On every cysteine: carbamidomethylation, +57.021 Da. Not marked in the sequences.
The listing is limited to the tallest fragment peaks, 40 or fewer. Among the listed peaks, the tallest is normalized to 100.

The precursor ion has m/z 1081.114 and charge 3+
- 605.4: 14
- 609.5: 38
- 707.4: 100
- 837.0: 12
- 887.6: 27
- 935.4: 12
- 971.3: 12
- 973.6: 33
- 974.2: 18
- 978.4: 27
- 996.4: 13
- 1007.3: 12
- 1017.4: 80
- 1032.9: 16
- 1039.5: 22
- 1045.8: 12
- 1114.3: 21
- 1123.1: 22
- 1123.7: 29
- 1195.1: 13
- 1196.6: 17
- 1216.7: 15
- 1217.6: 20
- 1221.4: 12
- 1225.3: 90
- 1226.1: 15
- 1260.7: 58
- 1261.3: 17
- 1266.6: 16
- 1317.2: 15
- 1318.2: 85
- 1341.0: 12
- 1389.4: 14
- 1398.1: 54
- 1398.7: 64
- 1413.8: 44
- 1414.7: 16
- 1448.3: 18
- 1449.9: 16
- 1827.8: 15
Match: EGCVCDAGFVLSGDTCVPVGQCGCLHDDR with an M+1 precursor - good
Modified residues: only the fixed ones
Elemental formula: C129H202N40O48S5
Intensity explained: 66%
Protein: IgGFc-binding protein (FCGBP, Q9Y6R7)
Taxon: Homo sapiens
Observed mass: 3240.320 Da (M+1 peak)
Residues whose order the peaks leave open: E1-V4, V10-L11, G13-D14, C16-V17, P18-V19, G20-R29
Peaks accounted for: 707.4 -> y12++, 1225.3 -> y22++, 1318.2 -> y24++, 1017.4 -> y18++, 1260.7 -> y23++, 1398.1 -> y25++, 1413.8 -> y12, 609.5 -> y10++, 973.6 -> y17++, 887.6 -> y15++, 978.4 -> b9-H2O, 1123.1 -> y20++, 1217.6 -> y10, 1196.6 -> y21++, 1414.7 -> y12 isotope, 1827.8 -> b17, 996.4 -> b9, 1341.0 -> b25-H2O++, 837.0 -> y14++

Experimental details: The biological material was derived from Homo sapiens. Sample details: material: blood plasma, immunodepleted of 14 abundant proteins. Proteolytic enzyme: trypsin. Instrument used: LTQ Orbitrap Elite. Fragmentation used: CID. Low-resolution MS/MS; allow 0.5 m/z on fragment masses.